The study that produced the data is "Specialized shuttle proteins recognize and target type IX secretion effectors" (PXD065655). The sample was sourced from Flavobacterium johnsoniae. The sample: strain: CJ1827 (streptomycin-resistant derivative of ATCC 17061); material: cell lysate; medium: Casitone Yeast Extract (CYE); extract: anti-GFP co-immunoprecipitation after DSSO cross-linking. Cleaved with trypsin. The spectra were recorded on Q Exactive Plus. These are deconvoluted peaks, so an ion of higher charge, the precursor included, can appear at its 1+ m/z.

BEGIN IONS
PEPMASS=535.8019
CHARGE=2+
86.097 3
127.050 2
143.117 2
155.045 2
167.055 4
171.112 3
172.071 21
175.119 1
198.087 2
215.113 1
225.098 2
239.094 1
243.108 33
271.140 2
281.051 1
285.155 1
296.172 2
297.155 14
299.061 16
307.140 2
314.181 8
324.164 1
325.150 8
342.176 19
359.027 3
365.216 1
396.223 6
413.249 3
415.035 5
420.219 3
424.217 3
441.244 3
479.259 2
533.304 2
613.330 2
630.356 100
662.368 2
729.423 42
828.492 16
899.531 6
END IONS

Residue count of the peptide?
11 amino acid residues.

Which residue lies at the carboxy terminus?
R, that is, arginine.

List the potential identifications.
GNAVVPLTGSR
Assignment confidence: confident, 99%

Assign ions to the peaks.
{"86.097": "immonium L/I", "143.117": "int(AV-CO)", "155.045": "b2-NH3", "171.112": "int(AV)", "172.071": "b2", "175.119": "y1", "215.113": "a3", "225.098": "b3-H2O", "243.108": "b3", "285.155": "int(NAV)", "314.181": "a4", "324.164": "b4-H2O", "325.150": "b4-NH3", "342.176": "b4", "365.216": "y7 2+", "413.249": "a5", "420.219": "y4", "424.217": "b5-NH3", "441.244": "b5", "533.304": "y5", "613.330": "y6-NH3", "630.356": "y6", "729.423": "y7", "828.492": "y8", "899.531": "y9"}

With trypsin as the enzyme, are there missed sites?
It has none.

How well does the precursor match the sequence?
The theoretical value, m/z 535.8013, yields a relative error of +1.2 ppm.

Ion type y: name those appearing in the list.
y1, y4, y5, y6, y7, y8 and y9.

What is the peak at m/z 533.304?
It is y5 at m/z 533.304: the last 5 residues (LTGSR), charge 1+.